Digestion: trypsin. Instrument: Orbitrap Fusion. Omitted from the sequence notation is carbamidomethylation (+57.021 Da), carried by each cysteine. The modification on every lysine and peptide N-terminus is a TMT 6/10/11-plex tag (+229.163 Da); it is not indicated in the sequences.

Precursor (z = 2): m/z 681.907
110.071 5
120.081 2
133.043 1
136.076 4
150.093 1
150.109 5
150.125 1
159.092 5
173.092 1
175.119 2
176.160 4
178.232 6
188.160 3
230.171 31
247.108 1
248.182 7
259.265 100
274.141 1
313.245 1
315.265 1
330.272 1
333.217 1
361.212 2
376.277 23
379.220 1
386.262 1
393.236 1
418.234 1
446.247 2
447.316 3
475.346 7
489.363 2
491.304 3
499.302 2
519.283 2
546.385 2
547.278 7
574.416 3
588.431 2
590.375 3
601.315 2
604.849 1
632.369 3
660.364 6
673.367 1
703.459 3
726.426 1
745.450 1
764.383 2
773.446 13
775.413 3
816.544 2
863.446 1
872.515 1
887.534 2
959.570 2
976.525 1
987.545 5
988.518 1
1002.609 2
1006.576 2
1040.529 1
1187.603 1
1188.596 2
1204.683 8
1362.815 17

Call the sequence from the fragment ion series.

Neutral precursor mass: 1361.799 Da, from m/z 681.907 at charge 2+.

Series: y; read from: C-terminus; start: water plus a proton (19.018):
y1 376.277: +357.259 = K(+229.16)
y2 491.304: +115.027 = D
y3 590.375: +99.071 = V
y4 703.459: +113.084 = L/I
y5 816.544: +113.085 = L/I
y(n) 1002.609: +186.065 = tentatively W, or A + D, or E + G, order unknown
Beyond the last y ion, up to the whole peptide (MH+): 360.20 = M with the terminal +229.16

The b-ion series, read from the N-terminus, with a start of 1.007 (one proton):
b1 361.212: +360.205 = M with the terminal +229.16
b2 418.234: +57.022 = G
b3 547.278: +129.044 = E
b4 660.364: +113.086 = L/I
b5 773.446: +113.082 = L/I
b6 872.515: +99.069 = V
b7 987.545: +115.030 = D
Remainder from the last b ion to MH+ minus water: 357.25 = K(+229.16)

Result: MGEIIVDK, 1361.799 Da (calculated). These steps cannot tell L from I.

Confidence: 99%
What each peak is:
ion	m/z
intact tag	230.171
a1	333.217
b1	361.212
y1	376.277
b2	418.234
y2	491.304
a3	519.283
b3	547.278
y3	590.375
a4	632.369
b4	660.364
y4	703.459
a5	745.450
b5	773.446
y5	816.544
b6	872.515
b7	987.545
y7	1002.609
p	1362.815